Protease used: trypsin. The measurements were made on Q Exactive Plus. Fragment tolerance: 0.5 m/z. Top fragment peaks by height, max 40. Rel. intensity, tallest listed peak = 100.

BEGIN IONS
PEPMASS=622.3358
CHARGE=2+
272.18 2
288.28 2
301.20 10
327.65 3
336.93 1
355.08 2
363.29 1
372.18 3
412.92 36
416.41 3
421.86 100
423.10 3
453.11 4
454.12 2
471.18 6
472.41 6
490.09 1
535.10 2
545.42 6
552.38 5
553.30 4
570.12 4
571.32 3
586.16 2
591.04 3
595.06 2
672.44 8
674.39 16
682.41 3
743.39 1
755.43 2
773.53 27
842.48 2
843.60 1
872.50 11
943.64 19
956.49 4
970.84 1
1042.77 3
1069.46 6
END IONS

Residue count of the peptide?
11 amino acid residues.

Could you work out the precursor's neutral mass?
M = (m/z − 1.00728) × 2 = 1242.657 Da.

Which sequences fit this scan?
NSVAVVEEQIR
Confidence in the match: confident

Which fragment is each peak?
288.28 [y2+]; 416.41 [y3+]; 545.42 [y4+]; 674.39 [y5+]; 773.53 [y6+]; 872.50 [y7+]; 943.64 [y8+]; 1042.77 [y9+]; 301.20 [b3+]; 372.18 [b4+]; 471.18 [b5+]; 956.49 [b9+]; 1069.46 [b10+]; 552.38 [b6-H2O+]; 682.41 [b7-NH3+]

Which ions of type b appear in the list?
b3, b4, b5, b9 and b10.

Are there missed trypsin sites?
Missed cleavages: none.